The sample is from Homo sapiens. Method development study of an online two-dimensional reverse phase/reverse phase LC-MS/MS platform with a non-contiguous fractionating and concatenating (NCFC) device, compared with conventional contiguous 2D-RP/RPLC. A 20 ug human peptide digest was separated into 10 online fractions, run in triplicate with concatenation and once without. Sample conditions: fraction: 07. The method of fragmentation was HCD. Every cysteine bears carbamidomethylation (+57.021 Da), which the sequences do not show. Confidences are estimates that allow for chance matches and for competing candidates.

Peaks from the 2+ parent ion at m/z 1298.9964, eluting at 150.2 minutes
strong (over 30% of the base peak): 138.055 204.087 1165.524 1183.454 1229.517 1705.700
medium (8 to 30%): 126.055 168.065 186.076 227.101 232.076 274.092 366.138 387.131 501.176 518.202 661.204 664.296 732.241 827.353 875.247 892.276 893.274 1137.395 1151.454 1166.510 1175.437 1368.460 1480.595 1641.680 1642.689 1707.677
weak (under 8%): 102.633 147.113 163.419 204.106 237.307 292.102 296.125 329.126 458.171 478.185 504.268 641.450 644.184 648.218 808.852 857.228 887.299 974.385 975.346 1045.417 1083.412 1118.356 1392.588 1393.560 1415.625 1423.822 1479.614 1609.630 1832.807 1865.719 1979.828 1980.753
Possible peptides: {"CAPECNCPESYPSAM(ox)YCDELK": "very strong"}
Modified residues: oxidation on M15
Explained intensity: 45%
From protein: Lumican (LUM, P51884)
Organism: Homo sapiens
Precursor neutral mass: 2595.978 Da
What each peak is: 147.11 = y1; 504.27 = y4; 664.30 = y5; 827.35 = y6; 974.39 = y7; 1045.42 = y8; 1229.52 = y10; 1392.59 = y11; 1479.61 = y12; 1705.70 = y14; 1865.72 = y15; 1183.45 = y19++; 232.08 = b2; 329.13 = b3; 458.17 = b4; 732.24 = b6; 892.28 = b7; 1118.36 = b9; 1368.46 = b11; 1151.45 = y19-CH4SO++; 875.25 = b7-NH3; 387.13 = int. PEC; 501.18 = int. PECN; 661.20 = int. PECNC